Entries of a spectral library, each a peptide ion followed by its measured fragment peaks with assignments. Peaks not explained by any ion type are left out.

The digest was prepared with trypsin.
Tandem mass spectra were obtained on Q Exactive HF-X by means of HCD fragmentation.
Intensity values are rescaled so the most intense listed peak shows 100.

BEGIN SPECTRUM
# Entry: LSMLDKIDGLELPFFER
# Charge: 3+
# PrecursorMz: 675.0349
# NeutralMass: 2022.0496
|| m/z || abundance (%) || annotation ||
|| 695.3604 || 100 || y5+ ||
|| 348.1840 || 38 || y5++ ||
|| 937.4941 || 14 || y7+ ||
|| 201.1272 || 14 || b2+ ||
|| 173.1310 || 13 || a2+ ||
|| 1215.6411 || 12 || b11+ ||
|| 808.4531 || 12 || y6+ ||
|| 598.3063 || 12 || y4+ ||
|| 104.0547 || 10 || M immonium ||
|| 451.2391 || 9 || y3+ ||
|| 102.0568 || 9 || E immonium ||
|| 973.5167 || 8 || b9+ ||
|| 1222.6224 || 8 || y10+ ||
|| 175.1215 || 8 || y1+ ||
|| 217.1381 || 8 || PF-CO internal ||
|| 314.1592 || 7 || b3-H2O+ ||
|| 215.1425 || 7 || LE-CO internal ||
|| 911.9813 || 7 || y15++ ||
|| 245.1320 || 6 || PF internal ||
|| 1107.5964 || 6 || y9+ ||
|| 955.5036 || 6 || y16++ ||
|| 1086.5942 || 5 || b10+ ||
|| 120.0828 || 5 || F immonium ||
|| 801.4634 || 4 || b7+ ||
|| 244.1337 || 4 || DK internal ||
|| 332.1704 || 4 || b3+ ||
|| 229.1228 || 3 || LD internal ||
|| 678.3392 || 3 || y5-NH3+ ||
|| 404.7244 || 3 || y6++ ||
|| 688.3765 || 3 || b6+ ||
|| 1335.7004 || 3 || y11+ ||
|| 219.0836 || 3 || SM internal ||
|| 171.1157 || 3 || GL internal ||
|| 143.1204 || 3 || GL-CO internal ||
|| 789.9256 || 3 || y13++ ||
|| 846.4606 || 3 || y14++ ||
|| 226.1222 || 3 || y3++ ||
|| 656.3679 || 3 || b12-NH3++ ||
|| 304.1682 || 3 || a3+ ||
|| 916.4911 || 2 || b8+ ||
|| 357.2188 || 2 || LDK internal ||
|| 1197.6461 || 2 || b11-H2O+ ||
|| 488.2602 || 2 || MLDK internal ||
|| 191.0868 || 2 || SM-CO internal ||
|| 243.1371 || 2 || LE internal ||
|| 560.2850 || 2 || b5+ ||
|| 919.4632 || 2 || y7-H2O+ ||
|| 732.4180 || 2 || y12++ ||
|| 947.0014 || 2 || y16-NH3++ ||
|| 608.3374 || 2 || b11++ ||
END SPECTRUM
Probability: 0.99

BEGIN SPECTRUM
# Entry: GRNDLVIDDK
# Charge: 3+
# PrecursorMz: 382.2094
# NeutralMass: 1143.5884
|| m/z || abundance (%) || annotation ||
|| 443.2061 || 100 || b4+ ||
|| 556.2919 || 72 || b5+ ||
|| 262.1435 || 69 || y2+ ||
|| 490.2580 || 56 || y4+ ||
|| 129.1043 || 50 || y1-H2O+ ||
|| 377.1720 || 43 || y3+ ||
|| 147.1150 || 33 || y1+ ||
|| 589.3271 || 22 || y5+ ||
|| 130.0883 || 18 || y1-NH3+ ||
|| 655.3616 || 10 || b6+ ||
|| 328.1786 || 7 || b3+ ||
|| 278.6503 || 5 || b5++ ||
|| 244.1333 || 4 || y2-H2O+ ||
|| 245.6325 || 4 || y4++ ||
|| 528.2963 || 4 || a5+ ||
|| 222.1064 || 4 || b4++ ||
|| 214.1328 || 4 || b2+ ||
|| 245.1161 || 4 || y2-NH3+ ||
|| 359.1597 || 4 || y3-H2O+ ||
|| 627.3676 || 3 || a6+ ||
|| 197.1066 || 3 || b2-NH3+ ||
|| 344.1504 || 3 || IDD internal ||
END SPECTRUM
Probability: 0.99

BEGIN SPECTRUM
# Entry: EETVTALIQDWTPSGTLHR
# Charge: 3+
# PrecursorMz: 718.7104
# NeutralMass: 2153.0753
|| m/z || abundance (%) || annotation ||
|| 767.4262 || 100 || y7+ ||
|| 342.1339 || 29 || b3-H2O+ ||
|| 868.4752 || 29 || y8+ ||
|| 384.2171 || 23 || y7++ ||
|| 1169.5844 || 21 || y10+ ||
|| 231.1005 || 19 || a2+ ||
|| 1054.5576 || 19 || y9+ ||
|| 159.0936 || 17 || W immonium ||
|| 259.0962 || 16 || b2+ ||
|| 1297.6461 || 16 || y11+ ||
|| 848.4567 || 13 || y15++ ||
|| 241.0848 || 12 || b2-H2O+ ||
|| 441.2045 || 12 || b4-H2O+ ||
|| 175.1216 || 12 || y1+ ||
|| 726.3754 || 9 || b7-H2O+ ||
|| 542.2492 || 9 || b5-H2O+ ||
|| 360.1440 || 9 || b3+ ||
|| 705.8672 || 9 || y12++ ||
|| 102.0567 || 8 || a1+ ||
|| 640.8165 || 7 || y11-NH3++ ||
|| 797.9301 || 7 || y14++ ||
|| 583.3397 || 6 || y5+ ||
|| 649.3250 || 6 || y11++ ||
|| 640.3193 || 6 || y11-H2O++ ||
|| 762.4125 || 6 || y13++ ||
|| 312.1817 || 6 || y2+ ||
END SPECTRUM
Probability: 0.99

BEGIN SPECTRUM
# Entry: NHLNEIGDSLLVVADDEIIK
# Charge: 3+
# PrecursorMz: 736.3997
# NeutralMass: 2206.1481
|| m/z || abundance (%) || annotation ||
|| 902.4941 || 100 || y8+ ||
|| 803.4244 || 82 || y7+ ||
|| 1001.5633 || 62 || y9+ ||
|| 1093.5413 || 54 || b10+ ||
|| 980.4563 || 49 || b9+ ||
|| 962.4438 || 44 || b9-H2O+ ||
|| 732.3876 || 37 || y6+ ||
|| 227.1784 || 35 || LL internal ||
|| 1075.5319 || 31 || b10-H2O+ ||
|| 199.1832 || 31 || LL-CO internal ||
|| 1206.6252 || 31 || b11+ ||
|| 147.1148 || 31 || y1+ ||
|| 538.2682 || 29 || b10-H2O++ ||
|| 490.7321 || 28 || b9++ ||
|| 721.3719 || 24 || b6+ ||
|| 481.7266 || 24 || b9-H2O++ ||
|| 185.1675 || 23 || LV-CO internal ||
|| 260.2001 || 23 || y2+ ||
|| 608.2847 || 22 || b5+ ||
|| 1114.6547 || 20 || y10+ ||
|| 603.8179 || 18 || b11++ ||
|| 213.1623 || 16 || LV internal ||
|| 893.4243 || 16 || b8+ ||
|| 547.2749 || 15 || b10++ ||
|| 171.1516 || 15 || VV-CO internal ||
|| 617.3627 || 14 || y5+ ||
|| 129.1041 || 14 || y1-H2O+ ||
|| 431.1448 || 13 || ADDE internal ||
|| 130.0882 || 12 || y1-NH3+ ||
|| 502.3300 || 9 || y4+ ||
|| 365.1976 || 9 || b3+ ||
|| 201.1268 || 9 || SL internal ||
|| 373.2873 || 8 || y3+ ||
|| 473.1931 || 8 || DDEI internal ||
|| 173.1310 || 8 || SL-CO internal ||
|| 199.1482 || 8 || VV internal ||
|| 356.2226 || 8 || EII internal ||
|| 1305.6998 || 8 || b12+ ||
|| 252.1101 || 7 || b2+ ||
|| 361.1900 || 6 || b6++ ||
|| 447.2162 || 6 || b8++ ||
|| 358.1671 || 6 || DEI internal ||
|| 778.3983 || 5 || b7+ ||
|| 243.1376 || 5 || EI internal ||
|| 171.1153 || 5 || IG internal ||
|| 653.3538 || 5 || b12++ ||
|| 1065.5446 || 4 || a10+ ||
|| 360.1086 || 4 || DDE internal ||
|| 479.2460 || 4 || b4+ ||
|| 451.7531 || 4 || y8++ ||
|| 215.1423 || 4 || EI-CO internal ||
|| 286.1447 || 4 || IGD internal ||
END SPECTRUM
Probability: 0.99

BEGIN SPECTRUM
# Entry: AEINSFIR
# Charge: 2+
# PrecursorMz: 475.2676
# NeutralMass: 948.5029
|| m/z || abundance (%) || annotation ||
|| 636.3550 || 100 || y5+ ||
|| 749.4406 || 87 || y6+ ||
|| 201.0899 || 77 || b2+ ||
|| 173.0946 || 77 || a2+ ||
|| 175.1214 || 76 || y1+ ||
|| 522.3115 || 37 || y4+ ||
|| 120.0828 || 27 || F immonium ||
|| 102.0568 || 23 || E immonium ||
|| 271.1799 || 21 || y2-NH3+ ||
|| 288.2071 || 19 || y2+ ||
|| 619.3286 || 16 || y5-NH3+ ||
|| 435.2778 || 11 || y3+ ||
|| 158.0946 || 10 || y1-NH3+ ||
|| 732.4120 || 9 || y6-NH3+ ||
|| 618.3442 || 6 || y5-H2O+ ||
|| 878.4773 || 5 || y7+ ||
END SPECTRUM
Probability: 0.99